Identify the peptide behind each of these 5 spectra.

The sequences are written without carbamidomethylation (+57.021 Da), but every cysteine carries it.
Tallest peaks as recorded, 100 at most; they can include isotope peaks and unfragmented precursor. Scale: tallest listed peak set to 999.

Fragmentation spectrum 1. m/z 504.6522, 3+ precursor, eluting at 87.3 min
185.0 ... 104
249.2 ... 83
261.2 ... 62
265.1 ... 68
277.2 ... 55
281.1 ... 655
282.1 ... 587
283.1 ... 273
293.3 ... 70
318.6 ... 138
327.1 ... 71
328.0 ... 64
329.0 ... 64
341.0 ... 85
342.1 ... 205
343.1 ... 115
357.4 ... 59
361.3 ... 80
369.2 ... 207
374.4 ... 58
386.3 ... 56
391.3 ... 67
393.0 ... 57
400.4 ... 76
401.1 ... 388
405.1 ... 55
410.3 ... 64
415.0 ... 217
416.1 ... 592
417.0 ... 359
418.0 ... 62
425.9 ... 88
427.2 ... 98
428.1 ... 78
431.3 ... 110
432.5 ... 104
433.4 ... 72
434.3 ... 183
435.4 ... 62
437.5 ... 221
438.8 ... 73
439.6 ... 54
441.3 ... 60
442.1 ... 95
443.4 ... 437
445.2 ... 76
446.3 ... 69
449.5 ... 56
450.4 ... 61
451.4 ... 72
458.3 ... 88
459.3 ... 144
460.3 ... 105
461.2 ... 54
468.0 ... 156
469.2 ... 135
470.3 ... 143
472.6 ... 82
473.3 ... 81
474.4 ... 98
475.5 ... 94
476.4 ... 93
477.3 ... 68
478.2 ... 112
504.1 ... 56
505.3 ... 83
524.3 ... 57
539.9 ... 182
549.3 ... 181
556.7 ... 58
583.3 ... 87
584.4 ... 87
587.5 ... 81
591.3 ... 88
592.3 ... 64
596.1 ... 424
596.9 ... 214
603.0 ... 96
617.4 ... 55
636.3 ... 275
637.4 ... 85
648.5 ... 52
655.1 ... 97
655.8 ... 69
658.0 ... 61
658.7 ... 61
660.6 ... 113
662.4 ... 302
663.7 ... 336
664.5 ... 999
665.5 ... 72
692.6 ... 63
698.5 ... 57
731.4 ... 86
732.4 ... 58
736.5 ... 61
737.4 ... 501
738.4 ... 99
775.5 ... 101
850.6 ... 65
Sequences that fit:
1) AIK(+8.01)LDLITSDLK(+8.01)R(+10.01): high
Annotation: y5 = 636.3 | y5(2+) = 318.6 | y6 = 737.4 | y6(2+) = 369.2 | y7 = 850.6 | y7(2+) = 425.9 | b6 = 662.4 | b7 = 775.5 | b8(2+) = 438.8 | a3 = 293.3 | y1 or b2 = 185.0 | y3 or b4 = 434.3 | y11(3+) or b12(3+) = 443.4 | b9-H2O(2+) or y8-H2O(2+) = 473.3 | y9(2+) or b10(2+) = 539.9 | y4 or b5 = 549.3 | b11-H2O(2+) or y10-H2O(2+) = 587.5 | y10(2+) or b11(2+) = 596.1 | y11(2+) or b12(2+) = 664.5 | y5 iso1 = 637.4 | y6 iso1 = 738.4

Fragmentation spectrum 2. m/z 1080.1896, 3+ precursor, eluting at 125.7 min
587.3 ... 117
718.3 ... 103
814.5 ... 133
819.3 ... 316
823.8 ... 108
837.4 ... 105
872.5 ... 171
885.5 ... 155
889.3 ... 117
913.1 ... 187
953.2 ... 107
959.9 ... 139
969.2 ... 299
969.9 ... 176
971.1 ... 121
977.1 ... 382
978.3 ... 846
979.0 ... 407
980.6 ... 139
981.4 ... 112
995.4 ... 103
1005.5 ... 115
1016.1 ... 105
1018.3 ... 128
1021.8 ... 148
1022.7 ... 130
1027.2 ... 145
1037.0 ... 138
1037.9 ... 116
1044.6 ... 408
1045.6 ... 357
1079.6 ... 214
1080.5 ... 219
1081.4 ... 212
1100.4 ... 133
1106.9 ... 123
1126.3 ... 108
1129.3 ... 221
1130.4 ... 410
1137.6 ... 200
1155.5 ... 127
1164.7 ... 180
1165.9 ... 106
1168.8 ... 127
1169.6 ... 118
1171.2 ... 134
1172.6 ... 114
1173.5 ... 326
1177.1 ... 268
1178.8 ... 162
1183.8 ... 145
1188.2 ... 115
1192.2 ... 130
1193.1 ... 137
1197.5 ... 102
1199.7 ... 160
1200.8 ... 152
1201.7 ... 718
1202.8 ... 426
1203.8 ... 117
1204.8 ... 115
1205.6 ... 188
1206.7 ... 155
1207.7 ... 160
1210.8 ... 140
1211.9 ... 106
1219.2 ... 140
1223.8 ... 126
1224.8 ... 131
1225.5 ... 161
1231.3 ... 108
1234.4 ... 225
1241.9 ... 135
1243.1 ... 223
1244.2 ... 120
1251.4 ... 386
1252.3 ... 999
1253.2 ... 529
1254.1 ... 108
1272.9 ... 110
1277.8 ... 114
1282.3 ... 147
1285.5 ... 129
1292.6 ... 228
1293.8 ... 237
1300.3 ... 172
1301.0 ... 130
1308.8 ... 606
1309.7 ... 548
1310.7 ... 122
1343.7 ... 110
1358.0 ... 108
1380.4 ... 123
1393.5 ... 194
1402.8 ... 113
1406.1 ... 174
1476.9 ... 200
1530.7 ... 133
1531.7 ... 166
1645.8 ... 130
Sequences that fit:
1) SSFDWLTGSSTDPLVDHTSPSSDSLLFAHK(+4.03): high
Annotation: y7 = 819.3 | y11 = 1205.6 | y12 = 1292.6 | y14 = 1530.7 | y15 = 1645.8 | y18(2+) = 978.3 | y22(2+) = 1173.5 | y23(2+) = 1201.7 | y24(2+) = 1252.3 | y25(2+) = 1308.8 | b7 = 837.4 | b23(2+) = 1210.8 | y11 iso1 = 1206.7

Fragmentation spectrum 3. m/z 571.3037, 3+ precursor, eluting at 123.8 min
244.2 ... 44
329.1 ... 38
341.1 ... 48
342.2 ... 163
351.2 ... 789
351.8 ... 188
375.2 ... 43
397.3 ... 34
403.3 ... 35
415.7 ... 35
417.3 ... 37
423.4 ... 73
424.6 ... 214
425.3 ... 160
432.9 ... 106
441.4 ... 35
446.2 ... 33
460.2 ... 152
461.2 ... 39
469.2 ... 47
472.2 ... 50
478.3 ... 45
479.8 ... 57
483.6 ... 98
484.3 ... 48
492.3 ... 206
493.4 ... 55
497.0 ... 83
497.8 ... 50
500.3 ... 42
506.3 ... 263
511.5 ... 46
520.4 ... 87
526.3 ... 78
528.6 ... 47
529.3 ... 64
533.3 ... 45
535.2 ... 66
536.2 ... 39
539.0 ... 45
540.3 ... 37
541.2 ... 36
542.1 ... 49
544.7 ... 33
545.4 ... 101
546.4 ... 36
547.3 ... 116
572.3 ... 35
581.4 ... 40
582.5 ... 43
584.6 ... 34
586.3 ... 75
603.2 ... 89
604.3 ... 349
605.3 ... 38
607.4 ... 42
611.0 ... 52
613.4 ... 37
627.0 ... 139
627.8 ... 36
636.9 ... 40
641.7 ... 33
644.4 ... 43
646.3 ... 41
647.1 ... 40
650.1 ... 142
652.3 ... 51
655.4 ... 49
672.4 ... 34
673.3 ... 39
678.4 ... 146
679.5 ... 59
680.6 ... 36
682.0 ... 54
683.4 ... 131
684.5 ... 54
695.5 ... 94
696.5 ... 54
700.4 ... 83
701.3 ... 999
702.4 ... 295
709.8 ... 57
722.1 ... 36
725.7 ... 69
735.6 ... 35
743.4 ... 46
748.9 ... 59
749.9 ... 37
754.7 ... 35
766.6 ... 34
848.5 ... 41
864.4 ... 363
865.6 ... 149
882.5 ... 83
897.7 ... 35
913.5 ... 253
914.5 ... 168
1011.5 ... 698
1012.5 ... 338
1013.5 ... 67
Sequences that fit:
1) K(+8.01)LDLEAWFPGSGAFR(+10.01): high
Annotation: y3 = 403.3 | y4 = 460.2 | y5 = 547.3 | y6 = 604.3 | y7 = 701.3 | y7(2+) = 351.2 | y8 = 848.5 | b4 = 478.3 | b5 = 607.4 | b6 = 678.4 | b7 = 864.4 | b7(2+) = 432.9 | b8 = 1011.5 | b8(2+) = 506.3 | b11(2+) = 627.0 | y6-H2O = 586.3 | y7-H2O(2+) = 342.2 | y6 iso1 = 605.3 | b6 iso1 = 679.5 | y7 iso1 = 702.4 | b7 iso1 = 865.6 | b8 iso1 = 1012.5

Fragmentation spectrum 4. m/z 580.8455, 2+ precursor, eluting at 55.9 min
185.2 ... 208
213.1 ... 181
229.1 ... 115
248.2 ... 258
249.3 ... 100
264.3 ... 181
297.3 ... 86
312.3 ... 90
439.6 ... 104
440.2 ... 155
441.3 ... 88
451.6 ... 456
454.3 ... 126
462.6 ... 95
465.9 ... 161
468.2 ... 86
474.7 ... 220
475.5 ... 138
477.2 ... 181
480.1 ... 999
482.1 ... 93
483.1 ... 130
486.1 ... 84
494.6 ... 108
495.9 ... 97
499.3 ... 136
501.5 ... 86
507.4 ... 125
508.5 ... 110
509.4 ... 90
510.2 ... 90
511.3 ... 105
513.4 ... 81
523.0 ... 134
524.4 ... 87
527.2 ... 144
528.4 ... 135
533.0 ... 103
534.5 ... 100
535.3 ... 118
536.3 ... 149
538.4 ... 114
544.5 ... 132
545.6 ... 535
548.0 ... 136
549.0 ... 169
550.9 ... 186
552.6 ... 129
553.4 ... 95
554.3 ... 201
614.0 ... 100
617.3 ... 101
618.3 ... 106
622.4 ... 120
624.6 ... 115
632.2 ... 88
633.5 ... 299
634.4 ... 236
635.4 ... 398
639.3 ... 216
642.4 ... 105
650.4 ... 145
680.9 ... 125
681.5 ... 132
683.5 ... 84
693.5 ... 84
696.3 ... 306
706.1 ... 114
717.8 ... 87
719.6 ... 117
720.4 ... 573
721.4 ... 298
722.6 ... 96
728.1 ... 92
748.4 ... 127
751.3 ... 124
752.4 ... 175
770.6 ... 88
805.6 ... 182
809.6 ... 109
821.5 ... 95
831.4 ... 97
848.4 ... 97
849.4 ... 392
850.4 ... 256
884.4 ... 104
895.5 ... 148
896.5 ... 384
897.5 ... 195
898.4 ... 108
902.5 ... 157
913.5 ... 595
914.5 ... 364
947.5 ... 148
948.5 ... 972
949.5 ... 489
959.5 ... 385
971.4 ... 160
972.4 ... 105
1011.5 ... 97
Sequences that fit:
1) VIVESASNIPK(+4.03): high
Annotation: y2 = 248.2 | y6 = 633.5 | y7 = 720.4 | y8 = 849.4 | y9 = 948.5 | b2 = 213.1 | b3 = 312.3 | b4 = 441.3 | b9 = 913.5 | y8-H2O = 831.4 | b9-H2O = 895.5 | b9-NH3 = 896.5 | a2 = 185.2 | y7 iso1 = 721.4 | y8 iso1 = 850.4 | b9-NH3 iso1 = 897.5 | b9 iso1 = 914.5 | y9 iso1 = 949.5

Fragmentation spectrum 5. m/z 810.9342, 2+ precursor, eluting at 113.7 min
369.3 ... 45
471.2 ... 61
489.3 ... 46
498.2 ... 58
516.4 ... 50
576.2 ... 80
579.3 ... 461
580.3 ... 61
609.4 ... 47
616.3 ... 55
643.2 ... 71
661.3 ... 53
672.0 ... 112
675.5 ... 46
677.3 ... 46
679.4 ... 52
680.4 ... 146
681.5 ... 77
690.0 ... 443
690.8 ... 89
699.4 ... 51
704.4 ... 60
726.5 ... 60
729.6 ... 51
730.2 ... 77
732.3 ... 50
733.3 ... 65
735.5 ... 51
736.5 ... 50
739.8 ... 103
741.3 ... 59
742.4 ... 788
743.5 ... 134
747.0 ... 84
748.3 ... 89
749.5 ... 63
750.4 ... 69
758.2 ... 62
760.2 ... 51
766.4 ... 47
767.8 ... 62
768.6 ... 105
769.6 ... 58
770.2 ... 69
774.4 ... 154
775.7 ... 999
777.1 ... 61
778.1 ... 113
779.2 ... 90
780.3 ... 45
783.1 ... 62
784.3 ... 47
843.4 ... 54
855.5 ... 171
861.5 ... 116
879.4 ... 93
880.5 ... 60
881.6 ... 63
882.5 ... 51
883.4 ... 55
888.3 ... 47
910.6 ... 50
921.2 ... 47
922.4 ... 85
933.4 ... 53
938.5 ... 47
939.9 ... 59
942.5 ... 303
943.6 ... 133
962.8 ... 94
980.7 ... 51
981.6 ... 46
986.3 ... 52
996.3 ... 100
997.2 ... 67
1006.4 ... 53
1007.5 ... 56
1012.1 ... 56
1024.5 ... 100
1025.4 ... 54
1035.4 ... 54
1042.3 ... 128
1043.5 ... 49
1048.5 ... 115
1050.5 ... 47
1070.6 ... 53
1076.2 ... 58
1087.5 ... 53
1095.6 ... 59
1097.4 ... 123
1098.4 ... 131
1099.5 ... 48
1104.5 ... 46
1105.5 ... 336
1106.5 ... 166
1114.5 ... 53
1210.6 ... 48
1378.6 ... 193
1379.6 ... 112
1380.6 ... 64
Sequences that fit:
1) SLESVYSLYPTLSR(+6.02): fairly high
Annotation: y5 = 579.3 | y6 = 742.4 | y7 = 855.5 | y8 = 942.5 | y9 = 1105.5 | b5 = 516.4 | b6 = 679.4 | b7 = 766.4 | b8 = 879.4 | y9-H2O = 1087.5 | b5-H2O = 498.2 | b6-H2O = 661.3 | b7-H2O = 748.3 | b8-H2O = 861.5 | b9-H2O = 1024.5 | y5 iso1 = 580.3 | y6 iso1 = 743.5 | b8 iso1 = 880.5 | y8 iso1 = 943.6 | b9-H2O iso1 = 1025.4 | y9 iso1 = 1106.5

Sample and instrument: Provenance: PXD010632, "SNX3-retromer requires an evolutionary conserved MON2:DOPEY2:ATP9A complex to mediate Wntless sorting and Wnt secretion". The sample was sourced from Homo sapiens. Protease for the digest: trypsin. Measured on LTQ Orbitrap Velos (CID). Fragment masses are of low resolution, good to about 0.5 m/z.